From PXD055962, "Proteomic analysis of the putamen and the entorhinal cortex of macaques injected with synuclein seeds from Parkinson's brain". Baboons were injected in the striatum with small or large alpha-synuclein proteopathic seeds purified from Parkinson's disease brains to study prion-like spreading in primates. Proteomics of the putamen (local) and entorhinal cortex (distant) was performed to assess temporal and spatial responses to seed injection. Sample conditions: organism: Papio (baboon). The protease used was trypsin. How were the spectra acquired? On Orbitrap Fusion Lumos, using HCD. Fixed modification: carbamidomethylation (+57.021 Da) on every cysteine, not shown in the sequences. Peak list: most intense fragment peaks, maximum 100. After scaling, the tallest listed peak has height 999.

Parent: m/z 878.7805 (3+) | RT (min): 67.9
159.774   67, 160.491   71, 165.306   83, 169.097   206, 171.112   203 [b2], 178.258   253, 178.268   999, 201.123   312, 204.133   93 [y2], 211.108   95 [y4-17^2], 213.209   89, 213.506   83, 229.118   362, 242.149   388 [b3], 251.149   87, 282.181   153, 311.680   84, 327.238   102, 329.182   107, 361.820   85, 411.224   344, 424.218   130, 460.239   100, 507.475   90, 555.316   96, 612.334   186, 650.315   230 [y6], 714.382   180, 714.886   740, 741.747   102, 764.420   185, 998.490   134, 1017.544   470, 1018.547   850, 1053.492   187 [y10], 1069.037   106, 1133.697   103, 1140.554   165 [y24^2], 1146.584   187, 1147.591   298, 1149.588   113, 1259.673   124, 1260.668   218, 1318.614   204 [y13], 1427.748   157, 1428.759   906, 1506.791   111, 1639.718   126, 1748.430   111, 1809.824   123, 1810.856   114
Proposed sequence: LGALSGAAALGLASYGAHGAQFPDAYGK (probable)
Modified residues: none; Theoretical neutral mass: 2633.3238 Da; Mass error: -1.6 ppm; Protein match: Transmembrane protein 256 (TMEM256, A0A096P2P6); Protein positions: 11-38; Measured neutral mass: 2633.320 Da; Stretches of unproven order: L1-G2, S5-Y15, G16-H18, G19-F22, P23-Y26, G27-K28